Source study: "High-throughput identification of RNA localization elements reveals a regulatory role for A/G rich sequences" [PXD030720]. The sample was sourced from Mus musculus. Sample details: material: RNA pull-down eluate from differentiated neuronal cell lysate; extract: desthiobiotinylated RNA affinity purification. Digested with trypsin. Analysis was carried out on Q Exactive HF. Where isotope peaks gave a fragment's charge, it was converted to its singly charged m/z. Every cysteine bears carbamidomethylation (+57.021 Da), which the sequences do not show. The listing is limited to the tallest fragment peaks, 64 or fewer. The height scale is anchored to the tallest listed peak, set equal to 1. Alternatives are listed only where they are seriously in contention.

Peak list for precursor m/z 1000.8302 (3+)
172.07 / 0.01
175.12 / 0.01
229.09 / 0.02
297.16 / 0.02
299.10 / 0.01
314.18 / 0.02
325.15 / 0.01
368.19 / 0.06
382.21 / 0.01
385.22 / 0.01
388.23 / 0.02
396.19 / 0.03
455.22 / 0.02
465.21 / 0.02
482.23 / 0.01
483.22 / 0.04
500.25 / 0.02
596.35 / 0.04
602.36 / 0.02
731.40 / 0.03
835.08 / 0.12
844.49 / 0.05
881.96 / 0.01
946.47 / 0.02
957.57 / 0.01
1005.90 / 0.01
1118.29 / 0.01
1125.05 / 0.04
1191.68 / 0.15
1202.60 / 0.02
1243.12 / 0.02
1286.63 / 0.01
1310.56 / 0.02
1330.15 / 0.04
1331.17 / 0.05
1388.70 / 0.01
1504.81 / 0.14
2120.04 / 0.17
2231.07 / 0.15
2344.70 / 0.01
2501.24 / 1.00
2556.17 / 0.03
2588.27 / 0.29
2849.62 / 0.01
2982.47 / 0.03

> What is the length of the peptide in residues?
Residues: 31.

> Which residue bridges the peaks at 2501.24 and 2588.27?
The distance between the peaks is 87.03, which fits the residue mass of serine (S), 87.03.

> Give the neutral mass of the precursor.
Take the m/z, subtract 1.00728, multiply what remains by 3, and you get 2999.469 Da.

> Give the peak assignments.
175.12  y1+ +R
388.23  y3+ +NV
602.36  y5+ +TI
731.40  y6+ +E
844.49  y7+ +L
957.57  y8+ +L
1191.68  y10+ +PH
596.35  y10++
1504.81  y13+ +PSE
881.96  y16++ +GNS
946.47  y17++ +E
2120.04  y21+
1202.60  y24++ +GVQ
2501.24  y25+ +P
2588.27  y26+ +S
1330.15  y27++ +A
172.07  b2+ +GN
229.09  b3+ +G
500.25  b6+ +LAS
2231.07  y22-NH3+
325.15  b4-NH3+
396.19  b5-NH3+
482.23  b6-H2O+
483.22  b6-NH3+
382.21  int. PGVQ

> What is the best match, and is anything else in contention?
GNGLASPGVQGGGGEGNSPSEPHLLETINVR (confidence 99%)